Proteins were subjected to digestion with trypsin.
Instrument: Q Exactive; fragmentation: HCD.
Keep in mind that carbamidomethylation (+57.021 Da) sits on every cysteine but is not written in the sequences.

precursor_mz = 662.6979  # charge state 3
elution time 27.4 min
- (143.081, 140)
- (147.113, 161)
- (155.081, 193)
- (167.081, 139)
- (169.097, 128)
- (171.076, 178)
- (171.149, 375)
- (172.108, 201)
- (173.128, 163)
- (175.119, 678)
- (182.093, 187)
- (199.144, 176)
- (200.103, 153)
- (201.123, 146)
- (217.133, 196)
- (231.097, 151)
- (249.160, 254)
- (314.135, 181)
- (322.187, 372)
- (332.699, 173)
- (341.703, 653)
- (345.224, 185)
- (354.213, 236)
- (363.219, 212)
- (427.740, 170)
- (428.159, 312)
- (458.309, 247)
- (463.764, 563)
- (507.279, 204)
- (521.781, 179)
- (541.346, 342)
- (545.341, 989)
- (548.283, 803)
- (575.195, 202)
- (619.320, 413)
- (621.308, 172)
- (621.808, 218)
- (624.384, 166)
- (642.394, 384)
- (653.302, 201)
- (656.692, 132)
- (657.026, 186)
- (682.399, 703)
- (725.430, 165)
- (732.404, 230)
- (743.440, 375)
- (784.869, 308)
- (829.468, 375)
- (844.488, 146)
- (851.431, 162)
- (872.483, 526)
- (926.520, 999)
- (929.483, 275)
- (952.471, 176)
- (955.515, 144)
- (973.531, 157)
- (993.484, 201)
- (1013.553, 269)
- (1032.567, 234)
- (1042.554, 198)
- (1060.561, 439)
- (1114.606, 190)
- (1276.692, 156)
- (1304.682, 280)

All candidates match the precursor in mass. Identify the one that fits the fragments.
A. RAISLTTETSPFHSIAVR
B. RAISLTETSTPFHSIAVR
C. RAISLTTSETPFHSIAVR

A (RAISLTTETSPFHSIAVR). Looking at matched b and y ions, we get 19 for A, 15 for B and 14 for C.

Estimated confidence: 99%
Marked peaks: 173.128 int. IS-CO | 175.119 y1 | 201.123 int. IS | 231.097 int. TE | 332.699 y6-H2O^2 | 341.703 y6^2 | 345.224 y3 | 363.219 b7-H2O^2 | 427.740 b8-H2O^2 | 458.309 y4 | 463.764 y8^2 | 507.279 y9^2 | 521.781 b10-H2O^2 | 541.346 b5 | 545.341 y5 | 624.384 b6-H2O | 642.394 b6 | 656.692 precursor-H2O^3 | 657.026 precursor-NH3^3 | 682.399 y6 | 725.430 b7-H2O | 743.440 b7 | 829.468 y7 | 844.488 a8 | 872.483 b8 | 926.520 y8 | 955.515 b9-H2O | 973.531 b9 | 1013.553 y9 | 1032.567 a10 | 1042.554 b10-H2O | 1060.561 b10 | 1114.606 y10 | 1276.692 a12 | 1304.682 b12